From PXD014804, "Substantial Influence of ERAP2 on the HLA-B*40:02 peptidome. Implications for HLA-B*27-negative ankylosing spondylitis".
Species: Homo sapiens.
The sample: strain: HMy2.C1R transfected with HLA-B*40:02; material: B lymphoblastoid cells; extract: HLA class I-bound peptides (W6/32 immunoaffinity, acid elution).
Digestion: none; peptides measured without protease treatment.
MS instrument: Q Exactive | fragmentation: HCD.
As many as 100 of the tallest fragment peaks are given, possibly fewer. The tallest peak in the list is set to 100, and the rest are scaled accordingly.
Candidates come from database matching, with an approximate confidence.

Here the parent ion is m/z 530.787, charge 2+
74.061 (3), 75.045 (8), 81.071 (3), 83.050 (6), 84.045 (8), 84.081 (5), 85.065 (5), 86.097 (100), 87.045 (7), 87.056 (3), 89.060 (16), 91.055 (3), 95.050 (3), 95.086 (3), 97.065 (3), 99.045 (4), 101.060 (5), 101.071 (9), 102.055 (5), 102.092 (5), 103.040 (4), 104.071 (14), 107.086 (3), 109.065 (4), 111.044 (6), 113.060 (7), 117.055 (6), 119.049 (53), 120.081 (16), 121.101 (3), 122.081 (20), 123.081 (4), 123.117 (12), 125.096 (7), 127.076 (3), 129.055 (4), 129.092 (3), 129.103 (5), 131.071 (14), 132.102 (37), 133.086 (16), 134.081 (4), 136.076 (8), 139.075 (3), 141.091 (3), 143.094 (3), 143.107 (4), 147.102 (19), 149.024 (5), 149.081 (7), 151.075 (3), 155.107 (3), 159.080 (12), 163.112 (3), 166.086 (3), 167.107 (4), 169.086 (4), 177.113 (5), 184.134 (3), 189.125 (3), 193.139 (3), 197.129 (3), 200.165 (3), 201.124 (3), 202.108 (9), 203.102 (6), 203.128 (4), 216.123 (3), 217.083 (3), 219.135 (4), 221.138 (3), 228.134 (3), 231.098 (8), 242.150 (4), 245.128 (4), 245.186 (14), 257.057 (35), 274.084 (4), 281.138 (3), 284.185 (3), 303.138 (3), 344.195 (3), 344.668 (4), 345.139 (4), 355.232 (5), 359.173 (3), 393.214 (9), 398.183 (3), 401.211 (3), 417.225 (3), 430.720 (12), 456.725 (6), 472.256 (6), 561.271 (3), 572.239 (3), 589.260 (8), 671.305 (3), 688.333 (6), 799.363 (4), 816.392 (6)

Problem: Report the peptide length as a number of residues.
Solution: The peptide is 9 residues long.

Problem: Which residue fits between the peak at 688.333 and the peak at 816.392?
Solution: The gap amounts to 128.059; the matching residue is glutamine (Q) at residue mass 128.059.

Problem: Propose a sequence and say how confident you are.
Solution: TENPFVQLL
Assignment confidence: 99%

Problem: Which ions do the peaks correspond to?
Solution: {"132.102": "y1", "245.186": "y2", "231.098": "b2", "345.139": "b3", "589.260": "b5", "688.333": "b6", "816.392": "b7", "355.232": "y3-H2O", "572.239": "b5-NH3", "671.305": "b6-NH3", "799.363": "b7-NH3", "74.061": "a1", "203.102": "a2", "561.271": "a5", "344.195": "internal PFV", "359.173": "internal NPF", "472.256": "internal PFVQ", "84.045": "immonium E-H2O", "86.097": "immonium L/I", "87.056": "immonium N", "101.071": "immonium Q", "102.055": "immonium E", "120.081": "immonium F"}

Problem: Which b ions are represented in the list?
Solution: b2, b3, b5, b6 and b7.

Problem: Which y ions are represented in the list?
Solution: y1 and y2.

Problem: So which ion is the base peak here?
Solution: m/z 86.097 = immonium L/I; the immonium ion of leucine or isoleucine.